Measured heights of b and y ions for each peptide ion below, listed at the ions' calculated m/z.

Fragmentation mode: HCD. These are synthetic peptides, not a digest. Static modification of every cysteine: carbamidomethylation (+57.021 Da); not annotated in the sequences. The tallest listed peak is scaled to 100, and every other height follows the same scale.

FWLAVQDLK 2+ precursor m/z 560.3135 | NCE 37
• [147.1128, 23] [y1]
• [260.1969, 60] [y2]
• [334.1550, 100] [b2]
• [375.2238, 42] [y3]
• [447.2391, 8] [b3]
• [503.2824, 35] [y4]
• [518.2762, 3] [b4]
• [602.3508, 38] [y5]
• [673.3879, 71] [y6]
• [786.4720, 92] [y7]
• [972.5513, 6] [y8]

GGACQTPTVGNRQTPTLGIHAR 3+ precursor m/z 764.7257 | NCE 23
• [175.1190, 2] [y1]
• [346.1180, 7] [b4]
• [432.7561, 3] [y8++]
• [474.1765, 5] [b5]
• [575.2242, 10] [b6]
• [664.3122, 2] [b13++]
• [682.3813, 3] [y12++]
• [710.8920, 21] [y13++]
• [714.8361, 6] [b14++]
• [760.4262, 5] [y14++]
• [810.9501, 3] [y15++]
• [859.4764, 100] [y16++]
• [864.5050, 8] [y8]
• [872.3931, 3] [b9]
• [910.0003, 35] [y17++]
• [974.0296, 28] [y18++]
• [1054.0449, 5] [y19++]

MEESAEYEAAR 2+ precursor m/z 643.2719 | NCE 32
• [175.1190, 15] [y1]
• [246.1561, 6] [y2]
• [261.0904, 69] [b2]
• [305.1532, 1] [y5++]
• [317.1932, 19] [y3]
• [390.1329, 17] [b3]
• [446.2358, 19] [y4]
• [477.1650, 3] [b4]
• [548.2021, 1] [b5]
• [609.2991, 54] [y5]
• [738.3417, 48] [y6]
• [809.3788, 42] [y7]
• [896.4108, 83] [y8]
• [1025.4534, 100] [y9]
• [1154.4960, 28] [y10]

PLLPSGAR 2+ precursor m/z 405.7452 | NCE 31
• [175.1190, 7] [y1]
• [211.1441, 63] [b2]
• [244.1348, 7] [y5++]
• [303.1775, 2] [y3]
• [324.2282, 4] [b3]
• [390.2096, 5] [y4]
• [487.2623, 100] [y5]
• [600.3464, 45] [y6]
• [713.4304, 20] [y7]

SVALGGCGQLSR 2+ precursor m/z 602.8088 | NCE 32
• [175.1190, 7] [y1]
• [187.1077, 39] [b2]
• [258.1448, 51] [b3]
• [262.1510, 7] [y2]
• [360.6765, 3] [y6++]
• [371.2289, 3] [b4]
• [375.2350, 5] [y3]
• [417.6980, 3] [y8++]
• [474.2400, 6] [y9++]
• [503.2936, 2] [y4]
• [509.7585, 3] [y10++]
• [560.3151, 12] [y5]
• [720.3458, 8] [y6]
• [777.3672, 22] [y7]
• [834.3887, 100] [y8]
• [947.4727, 23] [y9]
• [1018.5098, 30] [y10]

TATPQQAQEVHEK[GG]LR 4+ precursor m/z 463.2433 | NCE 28
• [173.0921, 22] [b2]
• [175.1190, 6] [y1]
• [274.1397, 11] [b3]
• [288.2030, 2] [y2]
• [398.7249, 17] [y5++]
• [408.5546, 2] [y9+++]
• [448.2591, 19] [y6++]
• [499.2511, 15] [b5]
• [512.7803, 25] [y7++]
• [526.2778, 27] [y12+++]
• [530.3409, 9] [y3]
• [559.2848, 4] [b14+++]
• [559.9604, 15] [y13+++]
• [576.8096, 46] [y8++]
• [612.3282, 100] [y9++]
• [627.3097, 9] [b6]
• [659.3835, 20] [y4]
• [676.3575, 36] [y10++]
• [740.3868, 3] [y11++]
• [796.4424, 26] [y5]
• [895.5108, 10] [y6]
• [1024.5535, 8] [y7]

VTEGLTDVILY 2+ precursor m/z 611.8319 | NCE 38
• [182.0812, 100] [y1]
• [201.1234, 17] [b2]
• [295.1652, 56] [y2]
• [330.1660, 9] [b3]
• [387.1874, 23] [b4]
• [500.2715, 22] [b5]
• [601.3192, 7] [b6]
• [716.3461, 60] [b7]
• [815.4146, 23] [b8]